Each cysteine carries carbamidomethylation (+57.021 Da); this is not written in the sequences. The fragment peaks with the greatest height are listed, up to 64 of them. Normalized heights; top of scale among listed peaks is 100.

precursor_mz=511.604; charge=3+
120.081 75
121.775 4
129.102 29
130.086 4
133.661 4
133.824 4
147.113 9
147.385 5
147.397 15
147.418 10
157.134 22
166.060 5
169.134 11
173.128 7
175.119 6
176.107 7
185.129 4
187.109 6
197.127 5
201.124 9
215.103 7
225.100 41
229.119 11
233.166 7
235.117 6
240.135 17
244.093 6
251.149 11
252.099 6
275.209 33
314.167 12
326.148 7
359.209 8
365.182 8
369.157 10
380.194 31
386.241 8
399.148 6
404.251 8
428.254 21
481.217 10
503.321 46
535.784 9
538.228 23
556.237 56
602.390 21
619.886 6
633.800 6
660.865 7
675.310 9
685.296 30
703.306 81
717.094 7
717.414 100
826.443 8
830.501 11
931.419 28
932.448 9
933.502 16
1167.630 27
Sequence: SHTTEFLDVVEKK (high)
Molecular formula: C68H109N17O23
Calculated monoisotopic mass: 1531.7882 Da
Backbone bonds with an ion: 10 of 12
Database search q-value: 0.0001
Source protein: Uncharacterized protein LOC113503217 isoform X1 (LOC113503217, A0A7E5WJJ8)
Protein positions: 203-215
Species: Trichoplusia ni
Neutral mass: 1531.790 Da
Matched peaks: 120.081 (imm. F), 129.102 (y1-H2O), 130.086 (y1-NH3), 147.113 (y1), 187.109 (internal DV-CO), 201.124 (internal LD-CO), 215.103 (internal DV), 225.100 (b2), 229.119 (internal LD), 275.209 (y2), 326.148 (b3), 359.209 (y6++), 386.241 (y3-H2O), 404.251 (y3), 503.321 (y4), 538.228 (b5-H2O), 556.237 (b5), 602.390 (y5), 675.310 (a6), 685.296 (b6-H2O), 703.306 (b6), 717.414 (y6), 830.501 (y7), 931.419 (b8)

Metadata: Species in the dataset: Spodoptera frugiperda and Trichoplusia ni. Sample conditions: strain: High Five; material: cells; extract: tryptic peptides, high pH reversed-phase prefractionated; method: MaxQuant Andromeda peak list, HCD FTMS. Proteolytic enzyme: trypsin. The software merged each recognised isotope cluster into one peak at charge 1.